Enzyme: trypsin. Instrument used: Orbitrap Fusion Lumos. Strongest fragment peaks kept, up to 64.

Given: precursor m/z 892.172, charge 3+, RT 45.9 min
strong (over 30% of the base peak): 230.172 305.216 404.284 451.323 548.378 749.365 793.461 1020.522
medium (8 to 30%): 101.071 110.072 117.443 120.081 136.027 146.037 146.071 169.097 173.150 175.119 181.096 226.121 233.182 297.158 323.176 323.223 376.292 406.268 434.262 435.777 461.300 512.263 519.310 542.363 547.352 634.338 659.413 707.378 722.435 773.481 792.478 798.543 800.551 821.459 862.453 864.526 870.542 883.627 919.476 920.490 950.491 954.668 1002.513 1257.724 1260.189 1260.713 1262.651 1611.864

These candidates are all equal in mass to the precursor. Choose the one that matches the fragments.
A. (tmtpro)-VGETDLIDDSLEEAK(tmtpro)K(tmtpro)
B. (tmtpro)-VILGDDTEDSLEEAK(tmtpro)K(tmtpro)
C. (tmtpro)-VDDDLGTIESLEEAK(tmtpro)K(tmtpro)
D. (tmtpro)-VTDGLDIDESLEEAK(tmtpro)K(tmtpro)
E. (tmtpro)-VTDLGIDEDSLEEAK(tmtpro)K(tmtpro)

(tmtpro)-VDDDLGTIESLEEAK(tmtpro)K(tmtpro), choice C.

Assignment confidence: 99%
Fragment assignments:
451.32 y1
883.63 y2
954.67 y3
542.36 y4++
404.28 b1
519.31 b2
634.34 b3
749.37 b4
862.45 b5
919.48 b6
1020.52 b7
1262.65 b9
1002.51 b7-H2O
376.29 a1
305.22 tag ion